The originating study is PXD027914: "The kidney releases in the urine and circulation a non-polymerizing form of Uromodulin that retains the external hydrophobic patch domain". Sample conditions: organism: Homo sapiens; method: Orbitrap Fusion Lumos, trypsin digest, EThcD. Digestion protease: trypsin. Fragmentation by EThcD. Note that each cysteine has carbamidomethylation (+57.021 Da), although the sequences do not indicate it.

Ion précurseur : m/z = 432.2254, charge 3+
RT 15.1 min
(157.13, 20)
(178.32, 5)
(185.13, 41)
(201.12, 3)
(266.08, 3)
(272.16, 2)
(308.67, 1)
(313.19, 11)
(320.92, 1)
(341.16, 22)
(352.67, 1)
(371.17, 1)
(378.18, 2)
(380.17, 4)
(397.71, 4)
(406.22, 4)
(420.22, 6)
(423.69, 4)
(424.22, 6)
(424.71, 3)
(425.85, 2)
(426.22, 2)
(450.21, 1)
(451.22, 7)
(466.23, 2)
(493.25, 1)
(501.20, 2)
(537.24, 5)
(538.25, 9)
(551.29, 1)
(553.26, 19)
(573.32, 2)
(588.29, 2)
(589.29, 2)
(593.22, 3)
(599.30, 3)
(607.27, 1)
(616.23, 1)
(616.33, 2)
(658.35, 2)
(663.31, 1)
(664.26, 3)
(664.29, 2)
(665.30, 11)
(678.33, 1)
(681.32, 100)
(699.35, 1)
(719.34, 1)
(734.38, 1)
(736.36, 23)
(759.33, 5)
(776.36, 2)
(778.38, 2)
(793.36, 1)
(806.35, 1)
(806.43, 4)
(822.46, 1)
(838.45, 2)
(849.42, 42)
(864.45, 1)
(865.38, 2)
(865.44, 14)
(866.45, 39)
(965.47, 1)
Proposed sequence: KGANYSTPESLK, high, 90%
Mods: none; Formula: C56H91N15O20; Bonds covered: 4 of 11; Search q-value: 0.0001; Neutral mass: 1293.654 Da
Peak assignments:
(157.13, 20) [?]
(178.32, 5) [?]
(185.13, 41) [?]
(201.12, 3) [?]
(266.08, 3) [?]
(272.16, 2) [?]
(308.67, 1) [?]
(313.19, 11) [?]
(320.92, 1) [?]
(341.16, 22) [?]
(352.67, 1) [b7-H2O²⁺]
(371.17, 1) [?]
(378.18, 2) [?]
(380.17, 4) [?]
(397.71, 4) [?]
(406.22, 4) [?]
(420.22, 6) [?]
(423.69, 4) [?]
(424.22, 6) [?]
(424.71, 3) [?]
(425.85, 2) [?]
(426.22, 2) [precursor-H2O³⁺]
(450.21, 1) [?]
(451.22, 7) [?]
(466.23, 2) [?]
(493.25, 1) [?]
(501.20, 2) [?]
(537.24, 5) [?]
(538.25, 9) [?]
(551.29, 1) [c5]
(553.26, 19) [?]
(573.32, 2) [y5]
(588.29, 2) [?]
(589.29, 2) [?]
(593.22, 3) [?]
(599.30, 3) [?]
(607.27, 1) [?]
(616.23, 1) [?]
(616.33, 2) [?]
(658.35, 2) [z6]
(663.31, 1) [?]
(664.26, 3) [?]
(664.29, 2) [?]
(665.30, 11) [?]
(678.33, 1) [?]
(681.32, 100) [?]
(699.35, 1) [?]
(719.34, 1) [?]
(734.38, 1) [?]
(736.36, 23) [?]
(759.33, 5) [?]
(776.36, 2) [?]
(778.38, 2) [?]
(793.36, 1) [?]
(806.35, 1) [?]
(806.43, 4) [?]
(822.46, 1) [?]
(838.45, 2) [?]
(849.42, 42) [?]
(864.45, 1) [?]
(865.38, 2) [?]
(865.44, 14) [?]
(866.45, 39) [?]
(965.47, 1) [c9]
Another precursor seems to contribute: AIQSDGFK/2 at m/z 433.22, with 185.13 [b2], 313.19 [b3], 466.23 [y4], 553.26 [y5], 681.32 [y6], 719.34 [b7]